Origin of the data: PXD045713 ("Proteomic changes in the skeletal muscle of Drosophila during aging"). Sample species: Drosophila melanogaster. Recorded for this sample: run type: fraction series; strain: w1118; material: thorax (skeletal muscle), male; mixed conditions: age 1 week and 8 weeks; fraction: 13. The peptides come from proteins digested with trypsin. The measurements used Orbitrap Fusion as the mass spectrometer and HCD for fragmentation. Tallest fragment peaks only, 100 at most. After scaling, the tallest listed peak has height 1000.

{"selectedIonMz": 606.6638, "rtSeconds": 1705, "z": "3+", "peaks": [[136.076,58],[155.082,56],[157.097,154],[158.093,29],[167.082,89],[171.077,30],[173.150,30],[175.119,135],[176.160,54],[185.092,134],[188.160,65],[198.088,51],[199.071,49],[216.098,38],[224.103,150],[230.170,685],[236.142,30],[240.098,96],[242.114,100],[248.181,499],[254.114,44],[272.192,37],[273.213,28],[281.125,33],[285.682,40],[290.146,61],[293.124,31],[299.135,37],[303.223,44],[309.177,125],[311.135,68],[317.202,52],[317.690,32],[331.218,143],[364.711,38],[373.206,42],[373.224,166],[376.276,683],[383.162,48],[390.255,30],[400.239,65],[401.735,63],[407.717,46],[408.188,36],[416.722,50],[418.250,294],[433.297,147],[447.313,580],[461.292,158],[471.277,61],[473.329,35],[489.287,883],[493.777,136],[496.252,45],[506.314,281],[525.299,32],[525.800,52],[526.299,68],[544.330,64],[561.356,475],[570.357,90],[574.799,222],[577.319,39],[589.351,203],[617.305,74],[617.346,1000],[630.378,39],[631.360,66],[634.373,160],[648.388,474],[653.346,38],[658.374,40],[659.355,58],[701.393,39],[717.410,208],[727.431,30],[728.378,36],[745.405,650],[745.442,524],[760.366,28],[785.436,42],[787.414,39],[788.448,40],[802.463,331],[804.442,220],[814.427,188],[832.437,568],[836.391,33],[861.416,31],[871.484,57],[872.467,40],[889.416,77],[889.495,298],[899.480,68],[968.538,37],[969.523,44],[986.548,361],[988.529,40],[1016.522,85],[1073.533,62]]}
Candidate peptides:
1. [TMT6plex]-TSAQQSPSGPSNAK[TMT6plex] [confident]
Bond coverage: 13 of 13; Source protein: Cytokine-like nuclear factor N-PAC (Ndf, Q8T079); Order taken from the database: none
Marked peaks:
155.082  internal GP
157.097  internal SP-CO
167.082  internal SP-H2O
185.092  internal SP
198.088  internal QS-H2O
216.098  internal QS
224.103  internal PSG-H2O
230.170  tag ion
242.114  internal PSG
281.125  internal PSN-H2O
299.135  internal PSN
303.223  a1
331.218  b1
364.711  y5-NH3(2+)
373.224  y5(2+)
376.276  y1
390.255  a2
400.239  b2-H2O
401.735  y6(2+)
418.250  b2
447.313  y2
461.292  a3
471.277  b3-H2O
489.287  b3
493.777  y8(2+)
544.330  y3-NH3
561.356  y3
589.351  a4
617.346  b4
630.378  y4-H2O
631.360  y4-NH3
648.388  y4
717.410  a5
727.431  y5-H2O
728.378  b5-NH3
745.405  b5
745.442  y5
785.436  y6-NH3
802.463  y6
804.442  a6
814.427  b6-H2O
832.437  b6
871.484  y7-H2O
872.467  y7-NH3
889.495  y7
968.538  y8-H2O
969.523  y8-NH3
986.548  y8
988.529  a8
1016.522  b8
1073.533  b9